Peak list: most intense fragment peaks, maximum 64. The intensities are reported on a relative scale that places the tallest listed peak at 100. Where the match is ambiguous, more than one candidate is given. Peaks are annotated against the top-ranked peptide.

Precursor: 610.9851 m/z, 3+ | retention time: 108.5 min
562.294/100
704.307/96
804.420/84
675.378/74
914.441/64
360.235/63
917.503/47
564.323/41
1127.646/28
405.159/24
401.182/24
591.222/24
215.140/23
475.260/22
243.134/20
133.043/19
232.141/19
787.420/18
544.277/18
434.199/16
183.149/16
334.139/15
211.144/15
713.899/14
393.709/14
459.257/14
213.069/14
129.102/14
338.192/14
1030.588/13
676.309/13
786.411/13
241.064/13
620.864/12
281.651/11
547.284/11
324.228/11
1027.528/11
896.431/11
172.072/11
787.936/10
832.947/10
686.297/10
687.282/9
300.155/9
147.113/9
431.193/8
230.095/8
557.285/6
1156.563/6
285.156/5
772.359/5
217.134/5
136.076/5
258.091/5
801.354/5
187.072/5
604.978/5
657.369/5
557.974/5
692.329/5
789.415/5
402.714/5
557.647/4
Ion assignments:
* 147.113 = y1+ +K
* 360.235 = y3+ +GR
* 475.260 = y4+ +D
* 562.294 = y5+ +S
* 281.651 = y5++
* 675.378 = y6+ +I
* 338.192 = y6++
* 804.420 = y7+ +E
* 402.714 = y7++
* 917.503 = y8+ +L
* 459.257 = y8++
* 1030.588 = y9+ +L
* 1127.646 = y10+ +P
* 564.323 = y10++
* 620.864 = y11++ +L
* 713.899 = y13++ +GE
* 258.091 = b2+ +C(+57.02)P
* 405.159 = b3+ +F
* 591.222 = b5+ +GE
* 704.307 = b6+ +L
* 801.354 = b7+ +P
* 914.441 = b8+ +L
* 1027.528 = b9+ +L
* 1156.563 = b10+ +E
* 129.102 = y1-H2O+
* 657.369 = y6-H2O+
* 786.411 = y7-H2O+
* 393.709 = y7-H2O++
* 686.297 = b6-H2O+
* 896.431 = b8-H2O+
* 133.043 = a1+
* 230.095 = a2+
* 676.309 = a6+
* 604.978 = precursor-H2O+++
* 183.149 = int. LP-CO
* 187.072 = int. GE
* 211.144 = int. LP
* 215.140 = int. EL-CO
* 243.134 = int. EL
* 300.155 = int. GEL
* 324.228 = int. LPL
* 334.139 = int. FGE
* 431.193 = int. PFGE
* 544.277 = int. PFGEL
Top candidate: C(+57.02)PFGELPLLEISDGRK
Conf.: confident
Elemental formula: C81H131N21O25S; Calculated monoisotopic mass: 1829.9346 Da; Precursor mass error: -0.6 ppm; Intensity explained: 84%; Backbone bonds with an ion: 12 of 15; Protein match: Glutathione transferase (NEMVEDRAFT_v1g192646, A7SR87); Residues: 49-64; Residues whose order the peaks leave open: C1-P2, G4-E5, G14-R15

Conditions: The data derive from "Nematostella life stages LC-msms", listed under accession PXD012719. Sample from Nematostella vectensis. Protein digestion was performed with trypsin. Spectra from Q Exactive, fragmentation method HCD.